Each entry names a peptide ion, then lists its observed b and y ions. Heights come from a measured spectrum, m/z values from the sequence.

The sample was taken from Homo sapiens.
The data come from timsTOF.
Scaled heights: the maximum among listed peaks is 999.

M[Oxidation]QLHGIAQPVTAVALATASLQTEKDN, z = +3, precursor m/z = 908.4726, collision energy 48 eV
| 376.183 | 128 | = y3+
| 496.753 | 128 | = b9++
| 505.225 | 205 | = y4+
| 546.287 | 237 | = b10++
| 583.266 | 196 | = b5+
| 596.811 | 383 | = b11++
| 606.273 | 269 | = y5+
| 632.329 | 999 | = b12++
| 681.864 | 342 | = b13++
| 717.382 | 379 | = b14++
| 734.332 | 46 | = y6+
| 767.387 | 228 | = b7+
| 847.416 | 383 | = y7+
| 895.445 | 429 | = b8+
| 934.448 | 315 | = y8+
| 1005.485 | 228 | = y9+
| 1091.567 | 319 | = b10+
| 1106.532 | 484 | = y10+
| 1177.570 | 365 | = y11+
| 1238.665 | 114 | = b24++
| 1361.691 | 137 | = y13+

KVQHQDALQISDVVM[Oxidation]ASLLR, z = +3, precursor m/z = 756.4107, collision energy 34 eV
| 404.209 | 697 | = b7++
| 460.751 | 534 | = b8++
| 488.319 | 310 | = y4+
| 524.780 | 999 | = b9++
| 553.797 | 651 | = y10++
| 559.356 | 364 | = y5+
| 581.322 | 883 | = b10++
| 610.339 | 837 | = y11++
| 621.347 | 457 | = b5+
| 624.838 | 534 | = b11++
| 674.369 | 542 | = y12++
| 682.352 | 960 | = b12++
| 706.392 | 496 | = y6+
| 731.886 | 674 | = b13++
| 736.374 | 256 | = b6+
| 766.429 | 325 | = y14++
| 805.460 | 837 | = y7+
| 807.411 | 573 | = b7+
| 823.943 | 945 | = y15++
| 854.938 | 457 | = b15++
| 887.972 | 534 | = y16++
| 890.457 | 77 | = b16++
| 904.528 | 937 | = y8+
| 920.495 | 511 | = b8+
| 933.973 | 844 | = b17++
| 990.515 | 534 | = b18++
| 1019.555 | 480 | = y9+
| 1020.531 | 457 | = y18++
| 1048.553 | 410 | = b9+
| 1106.587 | 565 | = y10+
| 1161.637 | 256 | = b10+
| 1219.672 | 178 | = y11+

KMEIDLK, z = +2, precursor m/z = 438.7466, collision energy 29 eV
| 260.143 | 379 | = b2+
| 260.197 | 402 | = y2+
| 375.224 | 850 | = y3+
| 389.185 | 672 | = b3+
| 488.308 | 408 | = y4+
| 502.269 | 505 | = b4+
| 617.296 | 436 | = b5+
| 617.350 | 999 | = y5+
| 730.380 | 339 | = b6+
| 748.391 | 787 | = y6+

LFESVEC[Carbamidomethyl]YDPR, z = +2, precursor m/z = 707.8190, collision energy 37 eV
| 272.172 | 583 | = y2+
| 477.234 | 477 | = b4+
| 550.262 | 460 | = y4+
| 705.345 | 557 | = b6+
| 710.293 | 380 | = y5+
| 839.335 | 999 | = y6+
| 938.404 | 460 | = y7+
| 1025.436 | 681 | = y8+
| 1154.478 | 858 | = y9+

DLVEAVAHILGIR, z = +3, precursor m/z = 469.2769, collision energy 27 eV
| 229.118 | 353 | = b2+
| 328.187 | 320 | = b3+
| 354.729 | 558 | = y6++
| 439.782 | 414 | = y8++
| 458.309 | 348 | = y4+
| 475.301 | 624 | = y9++
| 539.822 | 601 | = y10++
| 571.393 | 635 | = y5+
| 589.356 | 629 | = y11++
| 708.452 | 999 | = y6+
| 779.489 | 337 | = y7+
| 878.557 | 304 | = y8+
| 949.594 | 337 | = y9+
| 1078.637 | 315 | = y10+

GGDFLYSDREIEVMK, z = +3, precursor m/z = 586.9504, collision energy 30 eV
| 278.153 | 313 | = y2+
| 377.146 | 411 | = b4+
| 377.222 | 470 | = y3+
| 490.230 | 516 | = b5+
| 506.230 | 431 | = b9++
| 506.264 | 359 | = y4+
| 553.779 | 673 | = y9++
| 627.293 | 790 | = b11++
| 635.311 | 999 | = y10++
| 691.853 | 862 | = y11++
| 765.387 | 673 | = y12++
| 822.901 | 653 | = y13++
| 904.492 | 229 | = y7+
| 1106.551 | 274 | = y9+

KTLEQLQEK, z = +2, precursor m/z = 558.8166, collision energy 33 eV
| 230.150 | 999 | = b2+
| 404.214 | 398 | = y3+
| 600.335 | 300 | = b5+
| 645.357 | 563 | = y5+
| 713.419 | 436 | = b6+
| 774.399 | 571 | = y6+
| 841.478 | 473 | = b7+
| 887.483 | 999 | = y7+
| 988.531 | 225 | = y8+

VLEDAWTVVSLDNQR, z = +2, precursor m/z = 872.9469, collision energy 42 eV
| 417.220 | 999 | = y3+
| 457.229 | 624 | = b4+
| 532.247 | 659 | = y4+
| 645.331 | 704 | = y5+
| 714.346 | 500 | = b6+
| 732.363 | 477 | = y6+
| 815.393 | 431 | = b7+
| 831.432 | 624 | = y7+
| 930.500 | 908 | = y8+
| 1013.530 | 272 | = b9+
| 1031.548 | 601 | = y9+
| 1217.627 | 216 | = y10+